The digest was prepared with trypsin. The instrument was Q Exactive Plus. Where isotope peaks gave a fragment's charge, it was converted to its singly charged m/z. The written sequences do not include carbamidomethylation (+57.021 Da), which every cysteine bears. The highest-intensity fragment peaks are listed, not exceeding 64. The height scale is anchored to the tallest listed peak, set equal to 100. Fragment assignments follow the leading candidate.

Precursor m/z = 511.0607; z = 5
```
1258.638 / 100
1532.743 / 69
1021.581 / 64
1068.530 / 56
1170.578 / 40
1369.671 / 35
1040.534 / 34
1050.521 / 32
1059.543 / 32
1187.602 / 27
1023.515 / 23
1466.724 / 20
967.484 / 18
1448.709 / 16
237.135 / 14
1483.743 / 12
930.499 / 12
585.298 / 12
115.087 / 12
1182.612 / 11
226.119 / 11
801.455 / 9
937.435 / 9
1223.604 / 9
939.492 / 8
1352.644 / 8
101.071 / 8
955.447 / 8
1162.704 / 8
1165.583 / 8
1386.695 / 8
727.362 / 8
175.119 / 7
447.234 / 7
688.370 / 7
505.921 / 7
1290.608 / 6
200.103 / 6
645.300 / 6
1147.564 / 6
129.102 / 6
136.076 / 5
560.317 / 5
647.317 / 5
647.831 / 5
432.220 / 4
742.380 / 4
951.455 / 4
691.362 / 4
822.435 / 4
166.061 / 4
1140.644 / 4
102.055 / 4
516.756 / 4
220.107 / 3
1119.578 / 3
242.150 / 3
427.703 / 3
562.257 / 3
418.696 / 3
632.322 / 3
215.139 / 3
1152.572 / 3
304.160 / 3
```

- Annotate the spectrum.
  1258.638 = y10+ | 1068.530 = b10+ | 1170.578 = y9-NH3+ | 1369.671 = y11-NH3+ | 1040.534 = a10+ | 1050.521 = b10-H2O+ | 1059.543 = y8+ | 1187.602 = y9+ | 1466.724 = y12-NH3+ | 967.484 = b9+ | 237.135 = b2+ | 1483.743 = y12+ | 930.499 = y7+ | 585.298 = y9-H2O++ | 226.119 = PQ internal | 801.455 = y6+ | 939.492 = a9+ | 101.071 = imm Q | 1165.583 = b11+ | 1386.695 = y11+ | 175.119 = y1+ | 688.370 = y5+ | 200.103 = QA internal | 1147.564 = b11-H2O+ | 560.317 = y4+ | 432.220 = y3+ | 742.380 = y12++ | 102.055 = imm E | 242.150 = LQ internal | 427.703 = b8++ | 418.696 = b8-H2O++ | 215.139 = IT internal | 304.160 = y2+

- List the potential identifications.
    VHSESDKAITPQAQEELQKQER [almost certain]

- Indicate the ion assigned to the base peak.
  What appears at m/z 1258.638 is y10+, namely the last 10 residues (AQEELQKQER), charge 1+.

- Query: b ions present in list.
  b2, b8, b9, b10 and b11.

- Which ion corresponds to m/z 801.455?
  m/z 801.455 is due to y6+, that is, the last 6 residues (LQKQER), charge 1+.